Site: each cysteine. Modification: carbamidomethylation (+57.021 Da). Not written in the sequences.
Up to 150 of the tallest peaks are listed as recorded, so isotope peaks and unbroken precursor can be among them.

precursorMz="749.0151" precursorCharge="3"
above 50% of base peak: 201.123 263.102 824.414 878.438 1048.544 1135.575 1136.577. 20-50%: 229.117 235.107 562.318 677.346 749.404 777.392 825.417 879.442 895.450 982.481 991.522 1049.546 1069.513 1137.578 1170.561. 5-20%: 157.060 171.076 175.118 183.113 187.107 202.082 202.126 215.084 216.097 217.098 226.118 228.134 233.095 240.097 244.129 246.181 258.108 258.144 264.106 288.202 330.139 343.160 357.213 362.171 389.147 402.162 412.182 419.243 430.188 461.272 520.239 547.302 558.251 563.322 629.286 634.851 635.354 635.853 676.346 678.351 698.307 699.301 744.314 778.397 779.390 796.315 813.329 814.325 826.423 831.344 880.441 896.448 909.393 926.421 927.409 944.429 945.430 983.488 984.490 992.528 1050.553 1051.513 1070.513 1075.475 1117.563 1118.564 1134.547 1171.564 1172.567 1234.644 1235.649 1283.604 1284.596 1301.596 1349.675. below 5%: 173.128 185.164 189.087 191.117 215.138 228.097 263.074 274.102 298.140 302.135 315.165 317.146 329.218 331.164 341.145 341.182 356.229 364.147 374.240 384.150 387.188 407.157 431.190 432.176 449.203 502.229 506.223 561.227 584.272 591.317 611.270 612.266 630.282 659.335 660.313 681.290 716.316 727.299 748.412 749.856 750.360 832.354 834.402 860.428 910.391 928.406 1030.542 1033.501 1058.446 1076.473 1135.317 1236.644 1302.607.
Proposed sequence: DLNSQADSLMTSSAFDTSQVK - 0.99
Modified residues: none | Theoretical neutral mass: 2244.0216 Da | Error: +0.8 ppm | Intensity explained: 48% | Cleavages seen: 18 of 20 | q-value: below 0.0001 | From protein: Spectrin alpha chain, non-erythrocytic 1 (Sptan1, P16546) | Taxon: Mus musculus | Precursor neutral mass: 2244.023 Da | Order not fixed by the main ion series: D1-L2, V20-K21
Explained peaks: 171.076 is internal TS-H2O, 189.087 is internal TS, 201.123 is a2, 202.082 is internal NS, 202.126 is a2 isotope, 215.084 is internal MT-H2O, 216.097 is internal SQ, 228.134 is internal LN, 229.117 is b2, 233.095 is internal MT, 235.107 is internal FD-CO, 246.181 is y2, 263.102 is internal FD, 264.106 is internal FD isotope, 274.102 is internal ADS, 315.165 is a3, 317.146 is internal TSQ, 330.139 is internal NSQ, 343.160 is b3, 356.229 is y3-H2O, 357.213 is y3-NH3, 364.147 is internal FDT, 374.240 is y3, 387.188 is internal ADSL, 402.162 is internal SQAD, 407.157 is internal MTSS, 412.182 is b4-H2O, 430.188 is b4, 431.190 is b4 isotope, 461.272 is y4, 558.251 is b5, 562.318 is y5, 563.322 is y5 isotope, 612.266 is b6-NH3, 629.286 is b6, 659.335 is y6-H2O, 660.313 is y6-NH3, 677.346 is y6, 678.351 is y6 isotope, 716.316 is a7, 744.314 is b7, 813.329 is b8-H2O, 824.414 is y7, 825.417 is y7 isotope, 826.423 is y7 2nd isotope, 831.344 is b8, 832.354 is b8 isotope, 895.450 is y8, 896.448 is y8 isotope, 926.421 is b9-H2O, 927.409 is b9-NH3, 928.406 is b9-NH3 isotope, 944.429 is b9, 945.430 is b9 isotope, 982.481 is y9, 983.488 is y9 isotope, 984.490 is y9 2nd isotope, 1058.446 is b10-NH3, 1069.513 is y10, 1070.513 is y10 isotope, 1075.475 is b10, 1076.473 is b10 isotope, 1170.561 is y11, 1171.564 is y11 isotope, 1172.567 is y11 2nd isotope, 1301.596 is y12, 1302.607 is y12 isotope

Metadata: The sample under study is from Mus musculus. Sample conditions: material: whole brain; genotype: microglia-specific Grb2 knockout (Cx3cr1-Cre Grb2 fl/fl); health: hydrocephalus. Peptides were produced with trypsin as the protease. The instrument was Q Exactive Plus, and the fragmentation method was HCD.